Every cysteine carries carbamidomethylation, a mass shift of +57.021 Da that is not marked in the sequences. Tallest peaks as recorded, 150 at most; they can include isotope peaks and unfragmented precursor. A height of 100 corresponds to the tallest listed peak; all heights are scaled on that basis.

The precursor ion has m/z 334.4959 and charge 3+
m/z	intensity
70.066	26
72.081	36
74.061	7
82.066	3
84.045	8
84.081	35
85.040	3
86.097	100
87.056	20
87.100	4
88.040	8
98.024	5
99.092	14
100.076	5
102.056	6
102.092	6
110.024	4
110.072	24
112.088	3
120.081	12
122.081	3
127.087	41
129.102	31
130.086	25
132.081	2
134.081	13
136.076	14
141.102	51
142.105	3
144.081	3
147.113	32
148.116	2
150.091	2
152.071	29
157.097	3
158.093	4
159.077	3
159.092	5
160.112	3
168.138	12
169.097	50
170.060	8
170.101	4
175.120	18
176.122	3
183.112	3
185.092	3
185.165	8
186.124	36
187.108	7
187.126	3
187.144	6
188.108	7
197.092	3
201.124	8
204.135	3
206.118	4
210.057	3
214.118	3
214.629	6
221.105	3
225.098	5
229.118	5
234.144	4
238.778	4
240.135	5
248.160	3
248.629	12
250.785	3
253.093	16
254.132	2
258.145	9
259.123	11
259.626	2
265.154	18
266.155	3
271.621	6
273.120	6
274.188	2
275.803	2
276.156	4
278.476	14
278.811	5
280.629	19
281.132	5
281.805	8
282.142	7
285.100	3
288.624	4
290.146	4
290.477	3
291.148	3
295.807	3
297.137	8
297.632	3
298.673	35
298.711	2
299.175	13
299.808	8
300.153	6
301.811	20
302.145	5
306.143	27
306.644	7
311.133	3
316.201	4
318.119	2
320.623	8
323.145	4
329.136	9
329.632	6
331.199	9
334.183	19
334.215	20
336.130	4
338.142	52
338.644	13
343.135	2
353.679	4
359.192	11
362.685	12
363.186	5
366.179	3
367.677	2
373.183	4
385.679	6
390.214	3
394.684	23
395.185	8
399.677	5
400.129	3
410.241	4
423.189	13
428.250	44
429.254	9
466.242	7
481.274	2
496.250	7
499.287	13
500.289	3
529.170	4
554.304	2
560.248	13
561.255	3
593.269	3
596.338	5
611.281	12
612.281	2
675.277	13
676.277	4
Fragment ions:
  147.113 y1
  74.061 y1^2+
  276.156 y2
  423.189 y3
  560.248 y4
  280.629 y4^2+
  675.277 y5
  338.142 y5^2+
  394.684 y6^2+
  214.118 b2
  290.146 b5^2+
  129.102 y1-H2O
  130.086 y1-NH3
  258.145 y2-H2O
  359.192 y3-CH4SO
  496.250 y4-CH4SO
  248.629 y4-CH4SO^2+
  271.621 y4-H2O^2+
  611.281 y5-CH4SO
  306.143 y5-CH4SO^2+
  329.136 y5-H2O^2+
  329.632 y5-NH3^2+
  362.685 y6-CH4SO^2+
  385.679 y6-H2O^2+
  197.092 b2-NH3
  87.056 a1
  186.124 a2
  366.179 int IDH
  400.129 int DHM[Oxidation]
  529.170 int DHM[Oxidation]E
  72.081 immonium V
  84.045 immonium E-H2O
  84.081 immonium K-NH3
  86.097 immonium L/I
  88.040 immonium D
  102.056 immonium E
  110.072 immonium H
  87.100 immonium L/I M+1
  148.116 y1 M+1
  187.126 a2 M+1
  281.132 y4^2+ M+1
  306.644 y5-CH4SO^2+ M+1
  338.644 y5^2+ M+1
  363.186 y6-CH4SO^2+ M+1
  395.185 y6^2+ M+1
  561.255 y4 M+1
  612.281 y5-CH4SO M+1
  676.277 y5 M+1
Leading candidate: NVIDHM[Oxidation]EK
Confidence in the match: confident, 99%
Competing matches: -
Modified residues: oxidation on M6
Formula: C41H68N12O15S
Calculated monoisotopic mass: 1000.4648 Da
Precursor error: +1.1 ppm
Bonds covered: 6 of 7
Protein: Translationally-controlled tumor protein homolog (tct-1, Q93573)
Location: 98-105
Species: Caenorhabditis elegans
Order not fixed by the main ion series: N1-V2

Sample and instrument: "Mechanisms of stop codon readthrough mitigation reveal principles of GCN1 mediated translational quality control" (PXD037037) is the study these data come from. Species listed for the study: Caenorhabditis elegans and Homo sapiens. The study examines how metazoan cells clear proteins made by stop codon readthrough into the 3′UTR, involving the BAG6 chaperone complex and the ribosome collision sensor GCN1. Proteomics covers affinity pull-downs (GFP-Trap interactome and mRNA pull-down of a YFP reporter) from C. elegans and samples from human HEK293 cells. Digested with trypsin. Fragmentation by HCD; spectra measured on Q Exactive HF.